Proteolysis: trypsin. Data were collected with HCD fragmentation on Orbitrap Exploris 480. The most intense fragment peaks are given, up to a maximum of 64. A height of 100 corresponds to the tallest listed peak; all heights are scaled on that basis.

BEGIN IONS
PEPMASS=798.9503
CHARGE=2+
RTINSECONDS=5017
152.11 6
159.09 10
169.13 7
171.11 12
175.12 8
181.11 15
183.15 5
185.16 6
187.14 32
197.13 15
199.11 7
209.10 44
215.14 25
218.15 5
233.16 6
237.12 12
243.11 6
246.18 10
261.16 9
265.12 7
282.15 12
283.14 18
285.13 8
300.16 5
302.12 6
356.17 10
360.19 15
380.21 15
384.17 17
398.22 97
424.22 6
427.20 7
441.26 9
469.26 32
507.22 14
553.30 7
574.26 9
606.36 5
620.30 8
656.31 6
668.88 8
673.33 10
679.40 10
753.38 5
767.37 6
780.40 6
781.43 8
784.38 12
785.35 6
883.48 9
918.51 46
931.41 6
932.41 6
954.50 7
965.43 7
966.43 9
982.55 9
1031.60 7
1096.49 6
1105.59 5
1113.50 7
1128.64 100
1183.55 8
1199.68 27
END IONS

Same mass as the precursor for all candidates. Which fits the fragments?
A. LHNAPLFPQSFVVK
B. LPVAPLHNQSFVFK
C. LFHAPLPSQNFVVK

Chosen: C (LFHAPLPSQNFVVK). Counting the matched b and y ions gives 3 for A, 0 for B and 13 for C.

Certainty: 99%
Interpreted peaks:
- int. HA, 209.10
- a2, 233.16
- int. QN, 243.11
- y2, 246.18
- b2, 261.16
- int. FHA, 356.17
- b3-H2O, 380.21
- b3, 398.22
- int. PSQN, 427.20
- a4, 441.26
- b4, 469.26
- b10^2, 553.30
- int. PSQNF, 574.26
- y5, 606.36
- y12^2, 668.88
- int. PSQNFV, 673.33
- b6, 679.40
- y8, 918.51
- y9, 1031.60
- b10, 1105.59
- y10, 1128.64
- y11, 1199.68